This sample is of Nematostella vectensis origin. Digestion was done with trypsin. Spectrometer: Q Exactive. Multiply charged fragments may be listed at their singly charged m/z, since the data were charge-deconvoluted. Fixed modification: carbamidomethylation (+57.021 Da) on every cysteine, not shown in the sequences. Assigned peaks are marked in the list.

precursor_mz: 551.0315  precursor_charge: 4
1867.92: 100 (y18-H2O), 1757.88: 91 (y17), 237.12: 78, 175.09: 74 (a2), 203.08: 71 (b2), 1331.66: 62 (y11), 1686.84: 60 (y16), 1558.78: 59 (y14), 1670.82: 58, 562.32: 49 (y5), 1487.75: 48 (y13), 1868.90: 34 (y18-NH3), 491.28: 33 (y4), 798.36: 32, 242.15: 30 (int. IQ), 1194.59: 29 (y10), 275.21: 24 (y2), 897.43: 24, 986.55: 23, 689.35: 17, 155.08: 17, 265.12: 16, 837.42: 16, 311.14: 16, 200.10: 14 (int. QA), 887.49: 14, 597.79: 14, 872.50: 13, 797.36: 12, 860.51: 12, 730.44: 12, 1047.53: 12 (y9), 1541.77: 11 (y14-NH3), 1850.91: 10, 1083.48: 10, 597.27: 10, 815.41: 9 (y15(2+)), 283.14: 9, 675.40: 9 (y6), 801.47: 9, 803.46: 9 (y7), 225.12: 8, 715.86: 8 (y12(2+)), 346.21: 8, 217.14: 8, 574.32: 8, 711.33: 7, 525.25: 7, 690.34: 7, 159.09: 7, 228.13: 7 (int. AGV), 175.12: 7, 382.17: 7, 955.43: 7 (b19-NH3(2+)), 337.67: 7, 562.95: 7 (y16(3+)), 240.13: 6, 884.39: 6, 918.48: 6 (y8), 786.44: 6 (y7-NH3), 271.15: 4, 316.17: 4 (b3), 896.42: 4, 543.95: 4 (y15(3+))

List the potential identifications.
AMIQAGAAGVHFEDQLASEKK
Assignment confidence: 99%

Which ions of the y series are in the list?
y2, y4, y5, y6, y7, y8, y9, y10, y11, y12, y13, y14, y15, y16 and y17.

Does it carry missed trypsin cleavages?
Missed sites: 1, after K20.